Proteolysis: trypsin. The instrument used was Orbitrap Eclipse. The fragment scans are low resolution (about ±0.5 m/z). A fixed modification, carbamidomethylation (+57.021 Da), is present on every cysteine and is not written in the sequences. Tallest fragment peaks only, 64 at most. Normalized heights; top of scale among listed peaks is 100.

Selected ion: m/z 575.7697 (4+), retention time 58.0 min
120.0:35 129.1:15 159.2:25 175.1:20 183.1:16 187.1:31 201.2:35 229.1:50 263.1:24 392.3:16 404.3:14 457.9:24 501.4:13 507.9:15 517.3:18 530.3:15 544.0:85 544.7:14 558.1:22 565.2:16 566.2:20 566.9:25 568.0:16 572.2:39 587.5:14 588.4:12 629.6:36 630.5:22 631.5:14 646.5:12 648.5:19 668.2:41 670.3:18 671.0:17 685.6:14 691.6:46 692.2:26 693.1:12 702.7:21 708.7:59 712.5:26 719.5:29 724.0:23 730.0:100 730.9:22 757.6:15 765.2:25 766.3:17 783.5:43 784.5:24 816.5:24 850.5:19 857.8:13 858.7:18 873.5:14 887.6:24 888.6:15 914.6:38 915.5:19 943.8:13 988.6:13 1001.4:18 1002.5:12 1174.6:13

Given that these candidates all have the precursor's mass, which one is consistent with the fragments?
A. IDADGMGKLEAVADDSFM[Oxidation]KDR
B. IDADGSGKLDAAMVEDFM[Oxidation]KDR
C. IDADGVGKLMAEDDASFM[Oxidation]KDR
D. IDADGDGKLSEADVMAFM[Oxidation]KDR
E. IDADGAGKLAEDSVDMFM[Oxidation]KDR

Option D.

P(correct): 0.99
Identified fragments: 120.0 (imm(F)) | 175.1 (y1+) | 201.2 (a2+) | 229.1 (b2+) | 392.3 (y6++) | 457.9 (y7++) | 565.2 (y4+) | 572.2 (y15+++) | 629.6 (y17+++) | 691.6 (y19+++) | 708.7 (y12++) | 712.5 (y5+) | 730.0 (y20+++) | 765.2 (y13++) | 783.5 (y6+) | 784.5 (y6+ iso1) | 857.8 (y15++) | 914.6 (y7+) | 915.5 (y7+ iso1) | 943.8 (y17++) | 1001.4 (y18++)